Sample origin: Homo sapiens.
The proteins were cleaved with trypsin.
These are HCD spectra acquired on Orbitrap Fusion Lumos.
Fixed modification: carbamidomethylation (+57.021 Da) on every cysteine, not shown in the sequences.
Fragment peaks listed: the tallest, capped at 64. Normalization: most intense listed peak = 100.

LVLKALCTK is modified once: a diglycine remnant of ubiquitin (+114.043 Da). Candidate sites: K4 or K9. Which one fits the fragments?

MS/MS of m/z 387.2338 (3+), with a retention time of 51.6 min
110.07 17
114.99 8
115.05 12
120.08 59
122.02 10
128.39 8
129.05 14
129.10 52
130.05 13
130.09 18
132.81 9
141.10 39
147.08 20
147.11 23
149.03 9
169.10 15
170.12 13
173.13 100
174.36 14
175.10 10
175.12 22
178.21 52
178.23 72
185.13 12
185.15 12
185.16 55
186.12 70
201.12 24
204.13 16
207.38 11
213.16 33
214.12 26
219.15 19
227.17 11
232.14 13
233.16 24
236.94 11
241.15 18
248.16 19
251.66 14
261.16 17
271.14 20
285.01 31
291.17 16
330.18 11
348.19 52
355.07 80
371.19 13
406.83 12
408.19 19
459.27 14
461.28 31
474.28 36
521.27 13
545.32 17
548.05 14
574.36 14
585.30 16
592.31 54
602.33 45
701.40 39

The fragment evidence, y1 at 147.11, y3 at 408.19 and y5 at 592.31, agrees with K4 but not with K9. K4 is the site: LVLK(gg)ALCTK.

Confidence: high
Explained peaks: 129.10: y1-H2O; 130.09: y1-NH3; 147.11: y1; 185.16: a2; 213.16: b2; 248.16: y2; 408.19: y3; 474.28: y7^2+; 521.27: y4; 592.31: y5